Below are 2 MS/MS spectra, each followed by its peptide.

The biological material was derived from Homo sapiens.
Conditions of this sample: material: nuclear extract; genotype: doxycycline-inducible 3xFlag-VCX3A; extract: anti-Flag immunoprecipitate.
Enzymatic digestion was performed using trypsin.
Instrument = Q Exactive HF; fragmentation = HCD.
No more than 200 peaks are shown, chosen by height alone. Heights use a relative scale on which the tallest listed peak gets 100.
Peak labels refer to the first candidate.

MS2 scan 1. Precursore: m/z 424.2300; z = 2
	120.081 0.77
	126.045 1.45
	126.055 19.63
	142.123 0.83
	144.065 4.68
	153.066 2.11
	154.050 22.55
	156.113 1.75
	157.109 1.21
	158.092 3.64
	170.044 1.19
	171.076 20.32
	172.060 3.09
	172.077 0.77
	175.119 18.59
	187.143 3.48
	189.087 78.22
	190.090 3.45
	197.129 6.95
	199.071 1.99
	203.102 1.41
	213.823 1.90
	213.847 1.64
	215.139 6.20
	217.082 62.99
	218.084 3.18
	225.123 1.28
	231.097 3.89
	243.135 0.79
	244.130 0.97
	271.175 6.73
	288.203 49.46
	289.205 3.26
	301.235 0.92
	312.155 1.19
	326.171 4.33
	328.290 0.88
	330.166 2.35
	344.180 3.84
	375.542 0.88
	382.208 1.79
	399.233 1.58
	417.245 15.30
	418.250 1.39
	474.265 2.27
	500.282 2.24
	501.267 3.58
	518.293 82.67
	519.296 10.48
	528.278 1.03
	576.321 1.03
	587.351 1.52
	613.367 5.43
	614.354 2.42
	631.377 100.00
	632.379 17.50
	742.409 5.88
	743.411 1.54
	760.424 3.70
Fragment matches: [(175.119, "y1 +R"), (288.203, "y2 +L"), (417.245, "y3 +E"), (518.293, "y4 +T"), (631.377, "y5 +I"), (760.424, "y6 +E"), (217.082, "b2 +SE"), (330.166, "b3 +I"), (157.109, "y1-H2O"), (158.092, "y1-NH3"), (271.175, "y2-NH3"), (399.233, "y3-H2O"), (500.282, "y4-H2O"), (501.267, "y4-NH3"), (613.367, "y5-H2O"), (614.354, "y5-NH3"), (742.409, "y6-H2O"), (199.071, "b2-H2O"), (312.155, "b3-H2O"), (189.087, "a2"), (187.143, "int. IT-CO"), (197.129, "int. IT-H2O"), (203.102, "int. TE-CO"), (215.139, "int. IT"), (225.123, "int. EI-H2O"), (231.097, "int. TE"), (243.135, "int. EI"), (326.171, "int. EIT-H2O"), (344.180, "int. EIT"), (190.090, "a2 13C"), (218.084, "b2 13C"), (289.205, "y2 13C"), (418.250, "y3 13C"), (519.296, "y4 13C"), (632.379, "y5 13C"), (743.411, "y6-H2O 13C")]
Assignment: SEITELR (prob. 0.99)

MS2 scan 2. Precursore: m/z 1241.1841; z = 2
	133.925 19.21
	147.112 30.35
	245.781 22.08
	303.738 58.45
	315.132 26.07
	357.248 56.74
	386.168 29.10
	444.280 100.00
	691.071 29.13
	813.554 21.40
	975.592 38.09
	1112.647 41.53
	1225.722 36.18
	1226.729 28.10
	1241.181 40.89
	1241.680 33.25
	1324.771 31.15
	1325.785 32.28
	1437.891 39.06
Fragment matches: [(147.112, "y1 +K"), (357.248, "y3 +PL"), (444.280, "y4 +S"), (975.592, "y9"), (1112.647, "y10 +H"), (1225.722, "y11 +L"), (1324.771, "y12 +V"), (1437.891, "y13 +L"), (315.132, "int. GDAA"), (1226.729, "y11 13C"), (1325.785, "y12 13C")]
Assignment: AIGDAAMQDGLLVLHYGLVVSPLK via the M+1 peak (prob. 0.90)
Organism: Homo sapiens